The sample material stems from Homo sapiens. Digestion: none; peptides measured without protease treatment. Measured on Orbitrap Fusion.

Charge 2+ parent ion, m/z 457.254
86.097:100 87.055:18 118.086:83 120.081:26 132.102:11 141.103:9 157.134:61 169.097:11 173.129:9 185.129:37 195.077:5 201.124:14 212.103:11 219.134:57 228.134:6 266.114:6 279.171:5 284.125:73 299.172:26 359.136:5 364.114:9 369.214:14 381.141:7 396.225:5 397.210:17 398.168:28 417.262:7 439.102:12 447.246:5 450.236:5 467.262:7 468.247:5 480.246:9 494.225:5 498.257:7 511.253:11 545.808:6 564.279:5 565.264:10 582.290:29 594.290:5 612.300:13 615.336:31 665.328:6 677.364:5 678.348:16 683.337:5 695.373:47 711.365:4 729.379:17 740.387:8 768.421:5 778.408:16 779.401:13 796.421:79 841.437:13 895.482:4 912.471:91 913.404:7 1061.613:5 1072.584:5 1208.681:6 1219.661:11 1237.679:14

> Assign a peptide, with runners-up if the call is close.
ALNPADITV, secure, 99%

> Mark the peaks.
y1 +V (118.086); y2 +T (219.134); y4 +DI (447.246); y6 +PA (615.336); y7 +N (729.379); b2 +AL (185.129); b3 +N (299.172); b4 +P (396.225); b5 +A (467.262); b6 +D (582.290); b7 +I (695.373); b8 +T (796.421); y2-H2O (201.124); y7-H2O (711.365); b5-NH3 (450.236); b6-H2O (564.279); b6-NH3 (565.264); b7-H2O (677.364); b7-NH3 (678.348); b8-H2O (778.408); b8-NH3 (779.401); a2 (157.134); a8 (768.421); internal-PA-CO (141.103); internal-PA (169.097); internal-NP (212.103); internal-LN (228.134); internal-PAD (284.125); internal-PADI (397.210); internal-NPAD (398.168); internal-PADIT (498.257); Imm-L/I (86.097); Imm-N (87.055)

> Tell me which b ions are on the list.
b2, b3, b4, b5, b6, b7 and b8.

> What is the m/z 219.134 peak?
The peak at m/z 219.134 comes from y2, that is, the last 2 residues (TV), charge 1+.

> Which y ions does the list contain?
y1, y2, y4, y6 and y7.

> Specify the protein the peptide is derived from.
Negative elongation factor C/D (NELFCD, Q8IXH7), residues 304 to 312.